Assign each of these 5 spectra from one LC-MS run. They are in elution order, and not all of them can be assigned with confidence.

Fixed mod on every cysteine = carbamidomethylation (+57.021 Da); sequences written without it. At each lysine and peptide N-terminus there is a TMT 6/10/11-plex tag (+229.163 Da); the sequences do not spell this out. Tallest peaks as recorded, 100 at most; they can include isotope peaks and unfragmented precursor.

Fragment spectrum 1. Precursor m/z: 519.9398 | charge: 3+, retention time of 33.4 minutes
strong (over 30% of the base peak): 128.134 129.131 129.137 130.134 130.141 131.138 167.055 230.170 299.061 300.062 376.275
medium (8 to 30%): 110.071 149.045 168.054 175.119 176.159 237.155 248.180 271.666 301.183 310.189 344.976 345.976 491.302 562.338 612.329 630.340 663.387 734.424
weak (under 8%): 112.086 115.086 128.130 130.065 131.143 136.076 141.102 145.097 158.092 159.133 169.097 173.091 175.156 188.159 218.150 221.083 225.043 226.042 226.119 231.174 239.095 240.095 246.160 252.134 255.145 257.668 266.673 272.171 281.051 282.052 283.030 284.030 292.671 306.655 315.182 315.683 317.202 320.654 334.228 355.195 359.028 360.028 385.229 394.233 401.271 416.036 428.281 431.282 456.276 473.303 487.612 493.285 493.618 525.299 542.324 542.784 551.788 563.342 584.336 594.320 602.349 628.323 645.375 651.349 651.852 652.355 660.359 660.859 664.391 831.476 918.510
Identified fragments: y1 +K = 376.28, y2 +D = 491.30, y3 +A = 562.34, y4 +T = 663.39, y5 +A = 734.42, y6 +P = 831.48, y7 +S = 918.51, b1 +S = 317.20, b2 +R = 473.30, b2++ = 237.16, b3++ +S[+79.9663] = 320.65, y4-H2O = 645.38, b2-NH3 = 456.28, b3-H3PO4 = 542.32, b3-H3PO4++ = 271.67, b4-H3PO4++ = 315.18, b9-H3PO4++ = 542.78, imm R-NH3 = 112.09, tag ion = 230.17, reporter = 128.13, reporter = 128.13, reporter = 129.13, reporter = 129.14, reporter = 130.13, reporter = 130.14, reporter = 131.14, reporter = 131.14, tag ion isotope = 231.17, b3-H3PO4++ isotope = 272.17, b4-H3PO4++ isotope = 315.68, y3 isotope = 563.34, y4 isotope = 664.39
Suggested sequence: SRS[+79.9663]SPATADK
Estimated probability: 0.95
Competing matches: none close
Chemical formula: C56[13C]8H111N16[15N]2O24P; Share of listed intensity explained: 56%; Bonds covered: 9 of 9; Stretches of unproven order: none

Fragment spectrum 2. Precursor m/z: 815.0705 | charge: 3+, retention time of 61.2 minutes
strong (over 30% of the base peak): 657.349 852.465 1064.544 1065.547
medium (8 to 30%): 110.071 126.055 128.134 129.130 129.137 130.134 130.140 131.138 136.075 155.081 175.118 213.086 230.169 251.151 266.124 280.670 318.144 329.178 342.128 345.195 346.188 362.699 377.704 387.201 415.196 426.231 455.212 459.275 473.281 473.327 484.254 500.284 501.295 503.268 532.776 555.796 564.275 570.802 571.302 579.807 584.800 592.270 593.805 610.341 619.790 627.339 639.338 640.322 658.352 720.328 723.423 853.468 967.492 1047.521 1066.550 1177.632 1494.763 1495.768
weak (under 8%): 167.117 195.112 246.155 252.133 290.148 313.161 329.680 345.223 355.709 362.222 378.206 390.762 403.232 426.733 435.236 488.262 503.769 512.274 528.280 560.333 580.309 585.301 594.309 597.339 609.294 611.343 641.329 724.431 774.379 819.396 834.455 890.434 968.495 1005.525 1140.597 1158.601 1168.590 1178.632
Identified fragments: y1 +R = 175.12, y2 +A = 246.16, y3 +V = 345.22, y4 +Q = 473.28, y5 +H = 610.34, y6 +L = 723.42, y7 +E = 852.47, y8 +D = 967.49, y8++ = 484.25, y9 +P = 1064.54, y9++ = 532.78, y10 +I = 1177.63, y13 +PGY = 1494.76, b1 +D = 345.20, b2 +R = 501.30, b2++ = 251.15, y7-H2O = 834.46, y9-NH3 = 1047.52, b4-H3PO4 = 657.35, b4-H3PO4++ = 329.18, b5-H3PO4++ = 377.70, b6-H3PO4++ = 426.23, b8-H3PO4 = 1005.53, b8-H3PO4++ = 503.27, b9-H3PO4 = 1168.59, b9-H3PO4++ = 584.80, a3 = 560.33, int. PG = 155.08, int. PP-CO = 167.12, int. PP = 195.11, int. PD = 213.09, int. PPG = 252.13, int. HQ = 266.12, int. PGY = 318.14, int. PDE = 342.13, int. PPGY = 415.20, int. IPDE = 455.21, int. PPGYI = 528.28, int. PDELH = 592.27, int. PDELHQ = 720.33, imm H = 110.07, imm Y = 136.08, tag ion = 230.17, reporter = 128.13, reporter = 129.13, reporter = 129.14, reporter = 130.13, reporter = 130.14, reporter = 131.14, b4-H3PO4++ isotope = 329.68, b5-H3PO4++ isotope = 378.21, b6-H3PO4++ isotope = 426.73, b8-H3PO4++ isotope = 503.77, b9-H3PO4++ isotope = 585.30, y5 isotope = 611.34, b4-H3PO4 isotope = 658.35, y6 isotope = 724.43, y7 isotope = 853.47, y8 isotope = 968.50, y9 isotope = 1065.55, y9 2nd isotope = 1066.55, y10 isotope = 1178.63, y13 isotope = 1495.77
Suggested sequence: DRSS[+79.9663]PPPGYIPDELHQVAR
Estimated probability: 0.98
Competing matches: none close
Chemical formula: C101[13C]4H165N29[15N]O35P; Share of listed intensity explained: 76%; Bonds covered: 13 of 18; Stretches of unproven order: S3-P6, P7-Y9

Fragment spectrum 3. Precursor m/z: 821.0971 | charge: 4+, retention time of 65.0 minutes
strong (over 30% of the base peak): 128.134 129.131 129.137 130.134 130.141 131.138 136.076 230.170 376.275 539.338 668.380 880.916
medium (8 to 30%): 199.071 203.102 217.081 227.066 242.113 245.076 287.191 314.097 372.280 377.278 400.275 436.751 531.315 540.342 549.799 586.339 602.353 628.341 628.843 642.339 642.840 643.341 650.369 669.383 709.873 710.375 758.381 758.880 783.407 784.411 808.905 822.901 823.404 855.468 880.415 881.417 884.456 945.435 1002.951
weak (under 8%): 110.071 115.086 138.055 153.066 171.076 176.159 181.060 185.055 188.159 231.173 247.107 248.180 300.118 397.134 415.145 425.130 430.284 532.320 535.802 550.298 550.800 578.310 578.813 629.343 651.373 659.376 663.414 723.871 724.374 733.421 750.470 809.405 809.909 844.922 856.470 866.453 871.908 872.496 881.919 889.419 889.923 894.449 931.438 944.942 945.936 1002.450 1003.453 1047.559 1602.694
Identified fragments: y1 +K = 376.28, y2 +Y = 539.34, y3 +E = 668.38, y4 +D = 783.41, y5 +T = 884.46, b1 +G = 287.19, b2 +L = 400.28, b3 +M = 531.32, b4 +A = 602.35, b5 +G = 659.38, b7 +GR = 872.50, b7++ = 436.75, b9++ +PE = 549.80, b10++ +G = 578.31, b11++ +Q = 642.34, b12++ +Y = 723.87, y3-H2O = 650.37, b7-NH3 = 855.47, b13-H3PO4++ = 758.38, b14-H3PO4++ = 822.90, b15-H3PO4++ = 880.42, b16-H3PO4++ = 944.94, b17-H3PO4++ = 1002.45, a2 = 372.28, int. DT-H2O = 199.07, int. DT = 217.08, int. ED-H2O = 227.07, int. ED = 245.08, imm Y = 136.08, tag ion = 230.17, reporter = 128.13, reporter = 129.13, reporter = 129.14, reporter = 130.13, reporter = 130.14, reporter = 131.14, tag ion isotope = 231.17, y1 isotope = 377.28, b3 isotope = 532.32, y2 isotope = 540.34, b9++ isotope = 550.30, b9++ 2nd isotope = 550.80, b10++ isotope = 578.81, b11++ isotope = 642.84, b11++ 2nd isotope = 643.34, y3-H2O isotope = 651.37, y3 isotope = 669.38, b12++ isotope = 724.37, b13-H3PO4++ isotope = 758.88, y4 isotope = 784.41, b14-H3PO4++ isotope = 823.40, b7-NH3 isotope = 856.47, b15-H3PO4++ isotope = 880.92, b15-H3PO4++ 2nd isotope = 881.42, b15-H3PO4++ 3rd isotope = 881.92, b16-H3PO4++ isotope = 945.44, b16-H3PO4++ 2nd isotope = 945.94, b17-H3PO4++ isotope = 1002.95, b17-H3PO4++ 2nd isotope = 1003.45
Suggested sequence: GLMAGGRPEGQYS[+79.9663]EDEDT[+79.9663]DTDEYK
Estimated probability: 0.80
Competing matches: GLMAGGRPEGQYS[+79.9663]EDEDTDT[+79.9663]DEYK (0.20)

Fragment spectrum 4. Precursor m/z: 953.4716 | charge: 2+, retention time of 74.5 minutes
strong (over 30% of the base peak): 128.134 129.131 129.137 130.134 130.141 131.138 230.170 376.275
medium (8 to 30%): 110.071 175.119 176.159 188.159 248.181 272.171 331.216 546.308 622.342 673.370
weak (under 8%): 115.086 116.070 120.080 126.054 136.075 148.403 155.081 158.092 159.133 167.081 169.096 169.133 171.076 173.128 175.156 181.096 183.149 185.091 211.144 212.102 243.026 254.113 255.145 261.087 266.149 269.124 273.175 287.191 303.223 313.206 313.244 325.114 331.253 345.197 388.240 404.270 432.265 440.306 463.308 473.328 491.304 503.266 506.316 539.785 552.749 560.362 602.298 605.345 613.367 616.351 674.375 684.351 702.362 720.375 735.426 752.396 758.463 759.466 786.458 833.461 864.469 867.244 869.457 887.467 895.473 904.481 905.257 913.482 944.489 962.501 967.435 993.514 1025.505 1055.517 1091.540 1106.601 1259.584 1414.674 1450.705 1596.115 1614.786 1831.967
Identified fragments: y1 +K = 376.28, y2 +D = 491.30, y3 +M = 622.34, y4 +I = 735.43, y5 +E = 864.47, y6 +E = 993.51, y7 +L = 1106.60, b1 +T = 331.22, b2 +T = 432.27, b3 +N = 546.31, b5-H3PO4 = 702.36, b7-H3PO4 = 944.49, a1 = 303.22, a2 = 404.27, prec-H3PO4++ = 904.48, tag ion = 230.17, reporter = 128.13, reporter = 129.13, reporter = 129.14, reporter = 130.13, reporter = 130.14, reporter = 131.14
Suggested sequence: TTNSS[+79.9663]LEEIMDK
Estimated probability: 0.55
Competing matches: TTNS[+79.9663]SLEEIMDK (0.45)

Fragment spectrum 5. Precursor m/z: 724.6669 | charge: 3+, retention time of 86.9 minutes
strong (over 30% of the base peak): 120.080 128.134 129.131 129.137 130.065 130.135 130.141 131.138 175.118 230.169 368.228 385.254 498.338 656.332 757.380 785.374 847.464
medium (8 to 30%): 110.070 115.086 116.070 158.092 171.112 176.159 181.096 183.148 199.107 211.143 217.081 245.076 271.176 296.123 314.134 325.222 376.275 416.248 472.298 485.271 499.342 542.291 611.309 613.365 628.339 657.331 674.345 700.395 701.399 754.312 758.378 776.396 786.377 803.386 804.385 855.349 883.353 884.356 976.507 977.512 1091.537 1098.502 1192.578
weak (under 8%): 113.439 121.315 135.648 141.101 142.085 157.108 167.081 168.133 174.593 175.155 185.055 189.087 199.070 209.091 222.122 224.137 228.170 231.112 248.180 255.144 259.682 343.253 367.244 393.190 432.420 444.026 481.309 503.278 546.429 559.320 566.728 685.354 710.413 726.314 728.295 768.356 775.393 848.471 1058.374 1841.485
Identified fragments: y1 +R = 175.12, y3 +PL = 385.25, y4 +L = 498.34, y5 +D = 613.37, y6 +S = 700.40, y7 +F = 847.46, y8 +E = 976.51, y9 +D = 1091.54, y10 +T = 1192.58, b1 +W = 416.25, b4 +S[+79.9663]GN = 754.31, b5 +E = 883.35, y1-H2O = 157.11, y1-NH3 = 158.09, y2-NH3 = 271.18, y3-H2O = 367.24, y3-NH3 = 368.23, y4-NH3 = 481.31, b2-H3PO4 = 485.27, b3-H3PO4 = 542.29, b4-H3PO4 = 656.33, b5-H3PO4 = 785.37, b8-H3PO4 = 1098.50, a4 = 726.31, int. PT-CO = 171.11, int. PT-H2O = 181.10, int. LP-CO = 183.15, int. TD-CO = 189.09, int. TD-H2O = 199.07, int. PT = 199.11, int. LP = 211.14, int. TD = 217.08, int. DE = 245.08, int. PTD-H2O = 296.12, int. PTD = 314.13, imm F = 120.08, tag ion = 230.17, reporter = 128.13, reporter = 129.13, reporter = 129.14, reporter = 130.14, reporter = 130.14, reporter = 131.14, y4 isotope = 499.34, b4-H3PO4 isotope = 657.33, y6 isotope = 701.40, b5-H3PO4 isotope = 786.38, y7 isotope = 848.47, b5 isotope = 884.36, y8 isotope = 977.51
Suggested sequence: WS[+79.9663]GNEPTDEFSDLPLR
Estimated probability: 0.99
Competing matches: none close
Chemical formula: C90[13C]4H140N22[15N]O34P; Share of listed intensity explained: 74%; Bonds covered: 12 of 15; Stretches of unproven order: S2-N4, P14-L15

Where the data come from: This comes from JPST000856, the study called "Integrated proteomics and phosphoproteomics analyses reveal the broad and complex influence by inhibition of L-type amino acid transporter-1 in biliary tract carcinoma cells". Sample species: Homo sapiens. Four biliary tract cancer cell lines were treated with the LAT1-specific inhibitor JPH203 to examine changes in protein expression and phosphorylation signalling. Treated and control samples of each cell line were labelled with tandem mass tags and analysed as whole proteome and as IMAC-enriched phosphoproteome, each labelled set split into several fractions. Experimental condition: strain: KKU-100; material: biliary tract cancer cells; extract: IMAC phosphopeptide enrichment. Protein cleavage by trypsin. Instrument | Q Exactive.